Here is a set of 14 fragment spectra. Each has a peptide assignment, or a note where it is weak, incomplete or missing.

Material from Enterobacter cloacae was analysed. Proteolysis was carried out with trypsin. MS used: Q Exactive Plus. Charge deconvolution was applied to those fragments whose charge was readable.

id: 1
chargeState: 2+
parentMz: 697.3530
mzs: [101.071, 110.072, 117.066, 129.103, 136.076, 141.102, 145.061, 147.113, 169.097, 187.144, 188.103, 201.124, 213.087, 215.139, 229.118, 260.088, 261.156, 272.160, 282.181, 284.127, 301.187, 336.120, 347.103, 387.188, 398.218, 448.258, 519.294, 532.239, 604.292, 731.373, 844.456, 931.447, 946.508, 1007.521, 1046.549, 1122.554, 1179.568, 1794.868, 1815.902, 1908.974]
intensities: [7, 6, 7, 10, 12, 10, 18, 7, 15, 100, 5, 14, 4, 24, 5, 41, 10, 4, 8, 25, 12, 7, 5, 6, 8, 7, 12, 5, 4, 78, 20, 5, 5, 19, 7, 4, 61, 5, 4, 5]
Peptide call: TLGDYLPDAFGPK
Match confidence: almost certain
Peak annotations: a2 at 187.14, y7 at 731.37, y11 at 1179.57, b2 at 215.14, y8 at 844.46, y9 at 1007.52, y5 at 519.29, imm Y at 136.08, y3 at 301.19, y1-H2O at 129.10, y4 at 448.26, int GDY at 336.12, y1 at 147.11, b4 at 387.19, b5-H2O at 532.24, int PD at 213.09, b3 at 272.16, y10 at 1122.55

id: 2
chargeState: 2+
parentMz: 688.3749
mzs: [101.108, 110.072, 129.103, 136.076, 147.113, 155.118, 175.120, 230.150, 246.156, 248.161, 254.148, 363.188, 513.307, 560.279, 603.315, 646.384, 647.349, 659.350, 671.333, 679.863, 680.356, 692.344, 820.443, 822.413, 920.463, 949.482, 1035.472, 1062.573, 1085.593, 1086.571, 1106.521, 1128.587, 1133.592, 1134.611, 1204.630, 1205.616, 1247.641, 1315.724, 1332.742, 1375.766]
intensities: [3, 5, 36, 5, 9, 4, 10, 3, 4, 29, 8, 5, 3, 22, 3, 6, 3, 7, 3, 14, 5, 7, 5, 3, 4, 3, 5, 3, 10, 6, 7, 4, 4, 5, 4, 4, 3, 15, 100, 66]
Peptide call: no peptide assigned

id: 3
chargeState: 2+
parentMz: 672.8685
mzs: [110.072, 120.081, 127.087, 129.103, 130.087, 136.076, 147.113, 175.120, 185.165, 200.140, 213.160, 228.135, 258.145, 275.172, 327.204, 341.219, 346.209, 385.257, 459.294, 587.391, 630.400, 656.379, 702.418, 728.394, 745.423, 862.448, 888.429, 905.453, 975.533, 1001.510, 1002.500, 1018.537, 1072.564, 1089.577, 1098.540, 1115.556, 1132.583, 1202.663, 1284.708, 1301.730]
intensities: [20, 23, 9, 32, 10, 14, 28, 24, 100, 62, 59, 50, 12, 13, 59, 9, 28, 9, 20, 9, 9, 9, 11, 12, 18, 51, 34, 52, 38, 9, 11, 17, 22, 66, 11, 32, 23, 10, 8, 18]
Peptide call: VLNLC[Carbamidomethyl]DK[Carbamyl]LAQK
Match confidence: highly likely
Peak annotations: a2 at 185.17, int LN-CO at 200.14, b3 at 327.20, b2 at 213.16, y7 at 905.45, int LN at 228.14, y7-NH3 at 888.43, y1-H2O at 129.10, y9-NH3 at 1115.56, y1 at 147.11, y3 at 346.21, y9 at 1132.58, y4 at 459.29, y6 at 745.42, y8 at 1018.54, y2 at 275.17, y2-NH3 at 258.15, y6-NH3 at 728.39, y1-NH3 at 130.09, y8-NH3 at 1001.51, int LNL at 341.22, y5 at 630.40

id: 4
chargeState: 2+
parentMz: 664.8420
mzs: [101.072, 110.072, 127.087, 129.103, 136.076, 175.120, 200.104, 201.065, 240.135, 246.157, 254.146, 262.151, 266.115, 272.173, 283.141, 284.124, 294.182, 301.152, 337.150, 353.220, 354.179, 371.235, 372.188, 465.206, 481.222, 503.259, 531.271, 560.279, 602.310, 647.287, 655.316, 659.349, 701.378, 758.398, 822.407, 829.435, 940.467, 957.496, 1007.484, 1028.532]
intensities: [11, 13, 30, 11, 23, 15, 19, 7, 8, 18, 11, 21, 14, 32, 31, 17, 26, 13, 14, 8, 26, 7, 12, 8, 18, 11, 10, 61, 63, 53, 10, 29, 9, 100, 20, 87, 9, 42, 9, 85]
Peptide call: EK[Carbamyl]AQAGVAC[Carbamidomethyl]VPR
Match confidence: highly likely
Not ruled out: [Carbamyl]-EKAQAGVAC[Carbamidomethyl]VPR (less likely)
Peak annotations for the first candidate: y7 at 758.40, y8 at 829.44, y10 at 1028.53, y5 at 602.31, y9 at 957.50, y2 at 272.17, b2-H2O at 283.14, b3-H2O at 354.18, int AQ at 200.10, b2-NH3 at 284.12, y1 at 175.12, b2 at 301.15, b3 at 372.19, imm Q at 101.07, y4 at 531.27, y9-NH3 at 940.47, y6 at 701.38

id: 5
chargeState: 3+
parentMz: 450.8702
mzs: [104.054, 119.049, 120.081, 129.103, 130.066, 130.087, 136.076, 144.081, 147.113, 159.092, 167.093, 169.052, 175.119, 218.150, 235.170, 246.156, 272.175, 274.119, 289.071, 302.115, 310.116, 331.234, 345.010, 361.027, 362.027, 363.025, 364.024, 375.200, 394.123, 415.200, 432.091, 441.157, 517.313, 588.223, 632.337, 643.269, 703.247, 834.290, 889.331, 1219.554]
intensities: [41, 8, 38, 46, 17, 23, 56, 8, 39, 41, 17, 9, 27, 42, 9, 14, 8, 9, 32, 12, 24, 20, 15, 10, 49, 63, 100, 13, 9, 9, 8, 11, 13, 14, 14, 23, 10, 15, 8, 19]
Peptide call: MDH[Carbamidomethyl]FMDWLAK
Match confidence: less likely
Not ruled out: MD[Carbamidomethyl]HFMDWLAK (less likely); [Carbamidomethyl]-MDHFMDWLAK (less likely)
Peak annotations for the first candidate: y1-H2O at 129.10, y2 at 218.15, imm M at 104.05, imm W at 159.09, y1 at 147.11, imm F at 120.08, y1-NH3 at 130.09, y3 at 331.23, y9 at 1219.55, b6 at 834.29, b4 at 588.22, y5 at 632.34, y4 at 517.31, b3 at 441.16, int DWL at 415.20

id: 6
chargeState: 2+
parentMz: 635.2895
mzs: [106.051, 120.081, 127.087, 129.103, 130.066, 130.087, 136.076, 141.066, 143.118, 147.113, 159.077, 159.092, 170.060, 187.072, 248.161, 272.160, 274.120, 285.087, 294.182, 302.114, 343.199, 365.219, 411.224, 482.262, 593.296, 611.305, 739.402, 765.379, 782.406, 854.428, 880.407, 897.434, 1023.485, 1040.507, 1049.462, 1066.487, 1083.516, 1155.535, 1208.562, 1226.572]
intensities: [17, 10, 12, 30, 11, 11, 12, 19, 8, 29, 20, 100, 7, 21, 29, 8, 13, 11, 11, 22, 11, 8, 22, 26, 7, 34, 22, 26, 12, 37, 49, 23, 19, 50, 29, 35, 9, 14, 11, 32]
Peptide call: ADWDKD[Carbamidomethyl]AYTK
Match confidence: about even
Not ruled out: ADWDK[Carbamidomethyl]DAYTK (less likely)
Peak annotations for the first candidate: imm W at 159.09, y7-NH3 at 880.41, y8-NH3 at 1066.49, y1-H2O at 129.10, y2 at 248.16, y1 at 147.11, y4 at 482.26, y6-NH3 at 765.38, y7 at 897.43, int DW at 302.11, y3 at 411.22, b2 at 187.07, a2 at 159.08, int DW-CO at 274.12, y6 at 782.41, imm Y at 136.08, y1-NH3 at 130.09, y8 at 1083.52

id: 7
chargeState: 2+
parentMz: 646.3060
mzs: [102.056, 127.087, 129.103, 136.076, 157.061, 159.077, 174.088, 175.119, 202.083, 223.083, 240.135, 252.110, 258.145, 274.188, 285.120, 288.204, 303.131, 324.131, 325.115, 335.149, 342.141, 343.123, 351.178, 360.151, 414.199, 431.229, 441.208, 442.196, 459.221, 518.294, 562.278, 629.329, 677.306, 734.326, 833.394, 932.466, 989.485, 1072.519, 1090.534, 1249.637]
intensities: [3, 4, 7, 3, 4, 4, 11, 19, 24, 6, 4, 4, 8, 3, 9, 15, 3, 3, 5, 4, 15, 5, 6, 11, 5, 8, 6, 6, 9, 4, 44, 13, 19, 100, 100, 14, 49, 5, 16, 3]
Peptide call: NSTGVVGN[Deamidated]NIC[Carbamidomethyl]R
Match confidence: highly likely
Peak annotations: y7 at 833.39, y6 at 734.33, y9 at 989.49, y4 at 562.28, b2 at 202.08, y5 at 677.31, y1 at 175.12, y10 at 1090.53, b4-H2O at 342.14, y8 at 932.47, a2 at 174.09, b4 at 360.15, b5 at 459.22, b3-H2O at 285.12, a5 at 431.23, int TGV at 258.15, b5-NH3 at 442.20, b5-H2O at 441.21, y10-H2O at 1072.52, b4-NH3 at 343.12, y2 at 335.15, int TGV-H2O at 240.14, int TG at 159.08, b3 at 303.13

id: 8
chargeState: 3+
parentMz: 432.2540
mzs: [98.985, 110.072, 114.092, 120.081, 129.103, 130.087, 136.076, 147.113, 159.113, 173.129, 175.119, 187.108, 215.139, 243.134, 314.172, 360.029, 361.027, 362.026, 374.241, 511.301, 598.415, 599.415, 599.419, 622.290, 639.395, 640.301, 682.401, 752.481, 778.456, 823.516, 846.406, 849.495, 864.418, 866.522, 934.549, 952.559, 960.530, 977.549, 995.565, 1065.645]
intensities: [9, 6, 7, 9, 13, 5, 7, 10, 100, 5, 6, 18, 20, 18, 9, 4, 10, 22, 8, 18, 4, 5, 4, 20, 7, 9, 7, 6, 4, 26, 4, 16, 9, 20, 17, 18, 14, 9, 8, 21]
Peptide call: SVIEALK[Carbamyl]HGGLK
Match confidence: about even
Not ruled out: [Carbamyl]-SVIEALKHGGLK (less likely)
Peak annotations for the first candidate: y3^2 at 159.11, int IE-CO at 215.14, y8 at 866.52, int IE at 243.13, b2 at 187.11, y5 at 511.30, y8-NH3 at 849.50, b9-H2O at 960.53, y1-H2O at 129.10, y1 at 147.11, int IEA at 314.17, y9-H2O at 977.55, y9 at 995.57, y4 at 374.24, y6 at 682.40, imm H at 110.07, y1-NH3 at 130.09, y7-NH3 at 778.46

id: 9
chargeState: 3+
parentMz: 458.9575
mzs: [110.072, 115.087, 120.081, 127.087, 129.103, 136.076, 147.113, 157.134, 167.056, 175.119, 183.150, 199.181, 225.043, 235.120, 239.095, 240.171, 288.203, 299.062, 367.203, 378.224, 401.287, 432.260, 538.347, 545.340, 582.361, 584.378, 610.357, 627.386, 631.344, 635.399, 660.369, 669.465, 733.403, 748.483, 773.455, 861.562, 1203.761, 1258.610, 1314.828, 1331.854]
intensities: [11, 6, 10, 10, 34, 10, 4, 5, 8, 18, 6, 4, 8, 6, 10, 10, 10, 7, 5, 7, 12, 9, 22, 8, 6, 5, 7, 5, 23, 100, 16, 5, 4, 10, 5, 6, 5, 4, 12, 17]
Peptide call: KVDK[Carbamyl]IIPHLLR
Match confidence: more likely than not
Not ruled out: K[Carbamyl]VDKIIPHLLR (less likely)
Peak annotations for the first candidate: y5 at 635.40, y4 at 538.35, y1 at 175.12, y3 at 401.29, imm H at 110.07, y6 at 748.48, y2 at 288.20, b5-NH3 at 610.36, y7 at 861.56, int PH at 235.12, b5 at 627.39

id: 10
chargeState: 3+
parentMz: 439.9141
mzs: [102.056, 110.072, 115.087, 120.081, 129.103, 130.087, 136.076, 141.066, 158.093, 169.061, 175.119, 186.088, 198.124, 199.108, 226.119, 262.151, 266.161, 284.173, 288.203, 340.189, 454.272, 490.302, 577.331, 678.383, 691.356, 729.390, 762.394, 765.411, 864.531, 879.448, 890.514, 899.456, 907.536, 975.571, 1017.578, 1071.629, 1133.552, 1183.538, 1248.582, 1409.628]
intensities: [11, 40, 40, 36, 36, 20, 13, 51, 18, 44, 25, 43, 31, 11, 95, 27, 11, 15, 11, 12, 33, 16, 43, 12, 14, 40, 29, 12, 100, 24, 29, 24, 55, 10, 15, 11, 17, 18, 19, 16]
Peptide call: ANPQPELLK[Carbamyl]HK
Match confidence: about even
Peak annotations: y7 at 907.54, b2-NH3 at 169.06, b2 at 186.09, imm H at 110.07, y1-H2O at 129.10, y7^2 at 454.27, y7-NH3 at 890.51, y1-NH3 at 130.09, a2 at 158.09, y8-H2O at 1017.58, y2 at 284.17, int PEL at 340.19, int PQPELL at 678.38, imm E at 102.06, y2-H2O at 266.16

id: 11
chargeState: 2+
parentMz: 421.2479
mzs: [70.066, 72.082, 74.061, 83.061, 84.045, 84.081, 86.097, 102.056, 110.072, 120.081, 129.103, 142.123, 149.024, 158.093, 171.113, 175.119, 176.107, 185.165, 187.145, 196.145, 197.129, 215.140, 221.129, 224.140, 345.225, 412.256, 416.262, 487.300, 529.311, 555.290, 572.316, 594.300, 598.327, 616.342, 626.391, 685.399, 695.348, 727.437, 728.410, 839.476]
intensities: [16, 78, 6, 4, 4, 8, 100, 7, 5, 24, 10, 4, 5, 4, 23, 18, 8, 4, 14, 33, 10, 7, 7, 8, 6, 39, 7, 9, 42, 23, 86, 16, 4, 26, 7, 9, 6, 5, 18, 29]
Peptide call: IGVPK[Carbamyl]ER
Match confidence: highly likely
Peak annotations: imm L/I at 86.10, y4 at 572.32, imm V at 72.08, b2 at 171.11, y4-NH3 at 555.29, y1 at 175.12, y6 at 728.41, imm P at 70.07, int VP at 197.13, imm E at 102.06, imm E-H2O at 84.05, y1-NH3 at 158.09

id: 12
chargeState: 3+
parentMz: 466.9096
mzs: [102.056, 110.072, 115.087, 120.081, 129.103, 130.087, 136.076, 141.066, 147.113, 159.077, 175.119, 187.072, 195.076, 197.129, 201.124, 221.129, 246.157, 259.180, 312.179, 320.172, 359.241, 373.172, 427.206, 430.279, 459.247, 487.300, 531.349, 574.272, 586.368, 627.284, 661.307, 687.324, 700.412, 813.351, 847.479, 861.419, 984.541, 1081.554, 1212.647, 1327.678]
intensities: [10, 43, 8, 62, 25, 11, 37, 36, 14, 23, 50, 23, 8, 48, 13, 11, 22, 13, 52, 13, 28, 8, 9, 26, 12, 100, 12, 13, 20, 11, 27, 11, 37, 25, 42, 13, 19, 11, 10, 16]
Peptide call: ADLS[Formyl]HFNVGAIAR
Match confidence: highly likely
Peak annotations: y5 at 487.30, imm F at 120.08, y1 at 175.12, imm H at 110.07, y8 at 847.48, y7 at 700.41, y3 at 359.24, y4 at 430.28, b7 at 813.35, b2 at 187.07, a2 at 159.08, y2 at 246.16, y6 at 586.37, y9 at 984.54, y12 at 1327.68, y10-H2O at 1081.55, y11 at 1212.65

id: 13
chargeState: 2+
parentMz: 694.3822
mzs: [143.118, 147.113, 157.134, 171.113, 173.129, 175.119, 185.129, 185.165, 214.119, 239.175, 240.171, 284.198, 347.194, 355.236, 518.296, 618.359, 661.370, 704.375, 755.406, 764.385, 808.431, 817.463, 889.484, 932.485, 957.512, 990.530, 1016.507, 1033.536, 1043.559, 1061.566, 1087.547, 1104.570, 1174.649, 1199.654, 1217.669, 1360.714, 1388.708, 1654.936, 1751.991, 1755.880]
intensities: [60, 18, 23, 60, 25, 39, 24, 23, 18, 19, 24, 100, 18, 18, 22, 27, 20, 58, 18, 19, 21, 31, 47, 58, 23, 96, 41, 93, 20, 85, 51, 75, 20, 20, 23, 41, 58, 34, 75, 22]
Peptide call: GLLATDIWK[Carbamyl]EAK
Match confidence: highly likely
Peak annotations: b3 at 284.20, y8 at 1033.54, y9 at 1104.57, a2 at 143.12, b2 at 171.11, y7 at 932.49, y5 at 704.38, y9-NH3 at 1087.55, y8-NH3 at 1016.51, y6 at 817.46, int LA at 185.13, y10 at 1217.67, int LA-CO at 157.13, y4 at 518.30, y10-H2O at 1199.65, y3 at 347.19, b4 at 355.24, y1 at 147.11

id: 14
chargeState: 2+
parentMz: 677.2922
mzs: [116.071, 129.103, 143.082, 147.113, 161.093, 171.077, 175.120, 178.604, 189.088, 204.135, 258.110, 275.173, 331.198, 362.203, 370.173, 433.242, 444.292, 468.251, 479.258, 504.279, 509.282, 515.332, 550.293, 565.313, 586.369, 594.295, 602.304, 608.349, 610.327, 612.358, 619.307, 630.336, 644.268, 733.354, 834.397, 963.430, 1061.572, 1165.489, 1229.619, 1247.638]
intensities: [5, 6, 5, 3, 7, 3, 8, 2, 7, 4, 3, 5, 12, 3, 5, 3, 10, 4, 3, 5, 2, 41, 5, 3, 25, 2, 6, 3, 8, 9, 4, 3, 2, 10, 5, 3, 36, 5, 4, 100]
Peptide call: STSDETNN[Deamidated]AASAGK
Match confidence: almost certain
Peak annotations: y8 at 733.35, b2 at 189.09, a2 at 161.09, y1-H2O at 129.10, y12 at 1165.49, y6 at 504.28, y9 at 834.40, y3 at 275.17, y7 at 619.31, y2 at 204.14, b3-H2O at 258.11, y4 at 362.20, y5 at 433.24, b2-H2O at 171.08, y1 at 147.11